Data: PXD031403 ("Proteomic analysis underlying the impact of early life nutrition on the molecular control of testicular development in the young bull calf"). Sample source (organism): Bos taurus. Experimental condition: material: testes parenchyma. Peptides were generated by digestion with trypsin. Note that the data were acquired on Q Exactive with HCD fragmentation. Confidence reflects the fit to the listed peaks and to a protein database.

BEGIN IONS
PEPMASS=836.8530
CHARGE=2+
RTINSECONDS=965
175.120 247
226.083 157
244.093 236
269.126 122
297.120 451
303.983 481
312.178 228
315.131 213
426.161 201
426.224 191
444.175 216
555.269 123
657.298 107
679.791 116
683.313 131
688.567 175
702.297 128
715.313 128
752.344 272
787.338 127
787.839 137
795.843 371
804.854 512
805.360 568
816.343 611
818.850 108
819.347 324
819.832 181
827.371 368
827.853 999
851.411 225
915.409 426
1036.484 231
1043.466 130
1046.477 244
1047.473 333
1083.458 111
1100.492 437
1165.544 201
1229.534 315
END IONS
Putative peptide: ENAEEGQVNM[Oxidation]ENHR (very strong, 99%)
Elemental formula: C64H101N23O28S | Precursor error: +0.4 ppm | Cleavages seen: 12 of 13 | Source protein: CD99 molecule (CD99, A0A3Q1NN33) | Position in protein: 159-172 | Precursor neutral mass: 1671.691 Da | Order not fixed by the main ion series: E1-N2
Assignments: 175.120 -> y(1), 226.083 -> b(2)-H2O, 244.093 -> b(2), 297.120 -> b(3)-H2O, 312.178 -> y(2), 315.131 -> b(3), 426.161 -> b(4)-H2O, 426.224 -> y(3), 444.175 -> b(4), 555.269 -> y(4), 679.791 -> y(11)++, 683.313 -> y(12)-CH4SO++, 702.297 -> y(5), 715.313 -> y(12)++, 752.344 -> y(6)-CH4SO, 804.854 -> prec-CH4SO++, 805.360 -> prec-CH4SO++ iso1, 816.343 -> y(6), 827.853 -> prec-H2O++, 851.411 -> y(7)-CH4SO, 915.409 -> y(7), 1043.466 -> y(8), 1083.458 -> y(9)-NH3, 1100.492 -> y(9), 1165.544 -> y(10)-CH4SO, 1229.534 -> y(10)